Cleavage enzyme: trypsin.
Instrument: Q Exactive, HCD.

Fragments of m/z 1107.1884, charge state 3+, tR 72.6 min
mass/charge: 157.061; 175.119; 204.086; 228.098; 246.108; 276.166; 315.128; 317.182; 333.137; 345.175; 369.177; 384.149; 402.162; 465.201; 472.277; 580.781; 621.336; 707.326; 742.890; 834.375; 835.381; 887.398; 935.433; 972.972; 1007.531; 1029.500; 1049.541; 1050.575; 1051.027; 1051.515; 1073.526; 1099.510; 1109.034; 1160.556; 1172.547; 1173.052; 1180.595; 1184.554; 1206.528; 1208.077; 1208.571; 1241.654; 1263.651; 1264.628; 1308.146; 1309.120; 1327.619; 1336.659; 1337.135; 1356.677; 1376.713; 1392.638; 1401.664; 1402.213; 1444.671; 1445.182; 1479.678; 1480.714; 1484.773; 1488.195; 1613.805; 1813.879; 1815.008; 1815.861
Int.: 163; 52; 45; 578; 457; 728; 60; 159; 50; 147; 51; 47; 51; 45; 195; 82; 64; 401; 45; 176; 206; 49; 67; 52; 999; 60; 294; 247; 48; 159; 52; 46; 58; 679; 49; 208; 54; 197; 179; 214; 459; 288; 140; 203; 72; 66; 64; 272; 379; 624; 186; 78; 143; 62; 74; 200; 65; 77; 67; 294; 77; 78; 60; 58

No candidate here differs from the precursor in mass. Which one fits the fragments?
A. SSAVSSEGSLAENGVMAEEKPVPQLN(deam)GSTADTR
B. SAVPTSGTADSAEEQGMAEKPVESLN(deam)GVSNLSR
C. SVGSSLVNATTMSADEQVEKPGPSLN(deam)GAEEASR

Best fit: A
Tally of matched b and y ions: 22 for A, 3 for B and 2 for C.

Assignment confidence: 95%
Peak annotations: 157.061: b2-H2O, 175.119: y1, 228.098: b3-H2O, 246.108: b3, 276.166: y2, 315.128: int(AEN), 317.182: a4, 345.175: b4, 580.781: y11++, 707.326: y7, 742.890: y14++, 887.398: b10-H2O, 935.433: y9, 972.972: y18++, 1051.027: y20++, 1099.510: y21-NH3++, 1160.556: y11, 1172.547: y22++, 1184.554: b24-NH3++, 1208.077: y23++, 1208.571: y23++ isotope, 1264.628: y24++, 1308.146: y25++, 1327.619: y26-H2O++, 1336.659: y26++, 1356.677: y13, 1392.638: y27-NH3++, 1444.671: y28++, 1445.182: y28++ isotope, 1479.678: y29-NH3++, 1484.773: y14, 1488.195: y29++, 1613.805: y15, 1813.879: y17